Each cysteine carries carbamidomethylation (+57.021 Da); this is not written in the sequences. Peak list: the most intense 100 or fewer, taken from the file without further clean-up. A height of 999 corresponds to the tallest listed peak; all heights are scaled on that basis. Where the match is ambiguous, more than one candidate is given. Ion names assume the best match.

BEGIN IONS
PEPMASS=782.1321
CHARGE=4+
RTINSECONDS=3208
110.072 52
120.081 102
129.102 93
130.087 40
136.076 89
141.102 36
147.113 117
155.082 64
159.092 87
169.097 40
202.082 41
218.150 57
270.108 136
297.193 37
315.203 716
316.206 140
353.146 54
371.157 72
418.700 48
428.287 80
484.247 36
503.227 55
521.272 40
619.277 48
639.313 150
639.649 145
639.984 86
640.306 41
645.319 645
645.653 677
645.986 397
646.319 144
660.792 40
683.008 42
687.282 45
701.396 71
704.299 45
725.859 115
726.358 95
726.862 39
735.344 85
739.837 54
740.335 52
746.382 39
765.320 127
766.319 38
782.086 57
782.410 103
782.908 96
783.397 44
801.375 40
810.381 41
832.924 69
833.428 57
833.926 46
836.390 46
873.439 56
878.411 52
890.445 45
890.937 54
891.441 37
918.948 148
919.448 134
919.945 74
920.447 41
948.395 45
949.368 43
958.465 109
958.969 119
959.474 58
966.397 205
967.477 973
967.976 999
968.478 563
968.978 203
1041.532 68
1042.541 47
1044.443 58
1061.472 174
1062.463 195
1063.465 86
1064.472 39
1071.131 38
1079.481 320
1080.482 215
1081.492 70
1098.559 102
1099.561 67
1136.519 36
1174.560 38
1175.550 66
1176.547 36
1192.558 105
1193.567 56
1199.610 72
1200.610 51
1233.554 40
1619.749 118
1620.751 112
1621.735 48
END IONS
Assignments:
y1	147.113
y2	218.150
y3	315.203
y4	428.287
y6	701.396
y8	873.439
y10	1041.532
y10++	521.272
y11	1098.559
y12	1199.610
y15++	725.859
y15+++	484.247
y17++	832.924
y18++	890.445
y19++	918.948
y20++	967.477
y20+++	645.319
y21+++	683.008
b3	202.082
b7	704.299
b9	966.397
b10	1079.481
b11	1192.558
y1-H2O	129.102
y1-NH3	130.087
y3-H2O	297.193
y20-H2O++	958.465
b7-NH3	687.282
b9-H2O	948.395
b9-NH3	949.368
b10-H2O	1061.472
b10-NH3	1062.463
b11-H2O	1174.560
b11-NH3	1175.550
int(PA-CO)	141.102
int(PG)	155.082
int(PA)	169.097
int(PGD)	270.108
int(PGDT)	371.157
int(PYNQ)	503.227
int(PYNQFD)	765.320
imm H	110.072
imm F	120.081
imm Y	136.076
imm W	159.092
y3 13C	316.206
y20+++ 13C	645.653
y20+++ 13C2	645.986
y20+++ 13C3	646.319
y15++ 13C	726.358
y15++ 13C2	726.862
int(PYNQFD) 13C	766.319
y17++ 13C	833.428
y17++ 13C2	833.926
y19++ 13C	919.448
y19++ 13C2	919.945
y19++ 13C3	920.447
y20-H2O++ 13C	958.969
y20-H2O++ 13C2	959.474
y20++ 13C	967.976
y20++ 13C2	968.478
y20++ 13C3	968.978
y10 13C	1042.541
b10-NH3 13C	1063.465
b10-NH3 13C2	1064.472
b10 13C	1080.482
b10 13C2	1081.492
y11 13C	1099.561
b11-NH3 13C	1176.547
b11 13C	1193.567
y12 13C	1200.610
Proposed sequence: GGSPYNQFDIIPGDTLGGHTGPAGDSWLPAK (very high)
Mods: none
Elemental formula: C140H205N37O45
Monoisotopic mass: 3124.4890 Da
Mass error: +3.3 ppm
Cleavages seen: 18 of 30
Protein match: Trinucleotide repeat-containing gene 6B protein (TNRC6B, Q9UPQ9)
Protein positions: 1430-1460
Protein's organism: Homo sapiens
Observed mass: 3124.499 Da
Stretches of unproven order: G1-S3, P4-Q7, F8-D9, T15-L16, G17-H19, P22-A23, G24-D25, S26-W27

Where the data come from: The sample analysed here came from Homo sapiens. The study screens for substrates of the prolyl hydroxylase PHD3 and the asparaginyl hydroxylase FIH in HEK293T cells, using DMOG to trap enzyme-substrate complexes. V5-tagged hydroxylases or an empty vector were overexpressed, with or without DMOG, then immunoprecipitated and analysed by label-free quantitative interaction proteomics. Conditions of this sample: strain: HEK293T; medium: DMEM with 10% fetal calf serum and 2 mM glutamine; method: Q Exactive, HCD, label-free. Digestion: trypsin. Precursor fragmentation: HCD.